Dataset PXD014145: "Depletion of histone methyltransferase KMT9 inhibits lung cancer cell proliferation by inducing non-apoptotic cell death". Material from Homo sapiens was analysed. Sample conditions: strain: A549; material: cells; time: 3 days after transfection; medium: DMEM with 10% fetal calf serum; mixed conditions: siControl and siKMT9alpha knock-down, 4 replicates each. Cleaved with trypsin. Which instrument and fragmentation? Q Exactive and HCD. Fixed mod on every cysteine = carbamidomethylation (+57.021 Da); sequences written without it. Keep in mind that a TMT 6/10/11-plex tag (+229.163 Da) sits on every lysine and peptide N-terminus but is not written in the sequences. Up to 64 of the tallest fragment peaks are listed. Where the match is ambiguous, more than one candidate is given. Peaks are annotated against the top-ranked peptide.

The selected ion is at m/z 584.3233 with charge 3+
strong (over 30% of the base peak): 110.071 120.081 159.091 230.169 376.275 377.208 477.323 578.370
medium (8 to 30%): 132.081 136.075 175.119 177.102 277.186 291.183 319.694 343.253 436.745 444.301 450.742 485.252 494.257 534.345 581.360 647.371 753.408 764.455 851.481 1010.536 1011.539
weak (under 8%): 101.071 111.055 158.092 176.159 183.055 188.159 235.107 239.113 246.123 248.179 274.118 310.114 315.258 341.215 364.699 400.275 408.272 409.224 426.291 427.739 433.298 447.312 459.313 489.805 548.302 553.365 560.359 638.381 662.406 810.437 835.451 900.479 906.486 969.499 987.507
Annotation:
- 110.07: immonium H
- 120.08: immonium F
- 159.09: immonium W
- 230.17: intact tag
- 235.11: int. FS
- 239.11: int. TH
- 246.12: int. SW-28
- 274.12: int. SW
- 291.18: b3^2+
- 310.11: int. HGD
- 315.26: a1
- 319.69: b4^2+
- 343.25: b1
- 376.28: y1
- 377.21: b5^2+
- 426.29: b2-18
- 444.30: b2
- 450.74: b6^2+
- 459.31: y2-18
- 477.32: y2
- 485.25: b7-18^2+
- 494.26: b7^2+
- 553.37: a3
- 560.36: y3-18
- 578.37: y3
- 581.36: b3
- 638.38: b4
- 753.41: b5
- 764.46: y4
- 851.48: y5
- 900.48: b6
- 969.50: b7-18
- 987.51: b7
Possible sequences:
* LTHGDFSWTTK	firm
Modified residues: only the fixed ones
Precursor error: +1.4 ppm
Protein: Phospholipase D2 (PLD2, O14939)
Species: Homo sapiens
Order not shown by the fragments: none